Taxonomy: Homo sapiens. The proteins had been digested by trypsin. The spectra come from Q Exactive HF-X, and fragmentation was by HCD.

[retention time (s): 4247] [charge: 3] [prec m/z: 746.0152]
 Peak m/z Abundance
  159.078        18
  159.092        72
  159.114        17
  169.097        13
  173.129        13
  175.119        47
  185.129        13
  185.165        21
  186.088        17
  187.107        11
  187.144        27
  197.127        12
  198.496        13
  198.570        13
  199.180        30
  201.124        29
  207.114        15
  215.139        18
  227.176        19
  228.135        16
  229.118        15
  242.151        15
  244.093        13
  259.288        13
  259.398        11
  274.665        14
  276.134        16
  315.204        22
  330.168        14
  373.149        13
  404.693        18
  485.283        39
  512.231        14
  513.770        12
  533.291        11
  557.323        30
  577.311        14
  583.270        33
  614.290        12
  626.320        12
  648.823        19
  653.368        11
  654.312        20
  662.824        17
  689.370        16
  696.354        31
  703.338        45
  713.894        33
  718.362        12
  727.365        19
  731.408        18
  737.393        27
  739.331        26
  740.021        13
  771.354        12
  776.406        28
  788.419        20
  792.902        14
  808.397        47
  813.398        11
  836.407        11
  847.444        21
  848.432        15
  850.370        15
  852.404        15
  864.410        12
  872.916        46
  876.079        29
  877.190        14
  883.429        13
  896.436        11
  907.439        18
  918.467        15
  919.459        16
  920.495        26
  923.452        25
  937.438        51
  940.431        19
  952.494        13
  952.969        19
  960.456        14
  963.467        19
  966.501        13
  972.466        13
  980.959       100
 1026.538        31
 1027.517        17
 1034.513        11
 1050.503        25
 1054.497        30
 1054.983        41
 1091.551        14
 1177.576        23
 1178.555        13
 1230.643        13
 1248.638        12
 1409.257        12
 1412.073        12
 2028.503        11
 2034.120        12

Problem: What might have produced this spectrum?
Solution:
1. GAFSEEYKRLDEDLAAYCR (0.99)

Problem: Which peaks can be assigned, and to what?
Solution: {"y(1)": 175.119, "b(3)": 276.134, "y(4)": 512.231, "int(EYKR)": 577.311, "y(5)": 583.270, "b(11)^2+": 648.823, "y(11)-17^2+": 654.312, "y(11)^2+": 662.824, "y(6)": 696.354, "y(17)^3+": 703.338, "y(12)-17^2+": 718.362, "precursor-18^3+": 740.021, "y(13)^2+": 808.397, "y(14)-17^2+": 864.410, "y(14)^2+": 872.916, "y(15)^2+": 937.438, "y(8)": 940.431, "y(16)-17^2+": 972.466, "y(16)^2+": 980.959, "b(9)-18": 1050.503, "y(17)^2+": 1054.497}